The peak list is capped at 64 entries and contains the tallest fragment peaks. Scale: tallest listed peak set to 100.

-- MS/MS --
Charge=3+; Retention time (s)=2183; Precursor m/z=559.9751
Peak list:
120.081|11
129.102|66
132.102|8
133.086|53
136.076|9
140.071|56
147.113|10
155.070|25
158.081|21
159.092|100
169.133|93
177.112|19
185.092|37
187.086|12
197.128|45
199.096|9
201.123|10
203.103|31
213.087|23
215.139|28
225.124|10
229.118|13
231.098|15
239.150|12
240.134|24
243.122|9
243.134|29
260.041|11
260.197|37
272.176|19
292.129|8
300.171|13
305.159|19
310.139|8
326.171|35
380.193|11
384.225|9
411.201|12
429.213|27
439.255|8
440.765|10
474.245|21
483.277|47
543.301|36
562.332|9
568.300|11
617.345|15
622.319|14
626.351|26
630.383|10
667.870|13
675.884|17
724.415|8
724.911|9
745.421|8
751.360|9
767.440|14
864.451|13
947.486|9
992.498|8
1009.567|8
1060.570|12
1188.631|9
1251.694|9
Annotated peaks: 132.10 is y1; 203.10 is a2; 213.09 is b2-H2O; 231.10 is b2; 260.20 is y2; 310.14 is b3-H2O; 384.23 is y6++; 440.77 is y7++; 483.28 is y12+++; 617.35 is y10-H2O++; 626.35 is y10++; 630.38 is y5; 675.88 is y11++; 724.42 is y12++; 724.91 is y12++ isotope; 767.44 is y6; 1009.57 is y8; 1251.69 is y10
Sequence: ETPVELELHQIQ[Deamidated]KI
Confidence: low
Also possible: ETPVELELHQ[Deamidated]IQKI - low
Localization is not certain.
From protein: Transcription termination/antitermination protein NusG (nusG, A3DIY9)
Neutral mass: 1676.903 Da

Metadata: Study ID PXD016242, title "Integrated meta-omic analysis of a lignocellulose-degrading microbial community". The sample: organism: SEM1b microbial consortium (Ruminiclostridium thermocellum, Coprothermobacter proteolyticus, Methanothermobacter thermautotrophicus and others); material: cells from culture; medium: spruce cellulose medium; time: 13 h. The enzyme used for digestion was trypsin. The mass spectrometer used was Q Exactive, with HCD as the fragmentation method.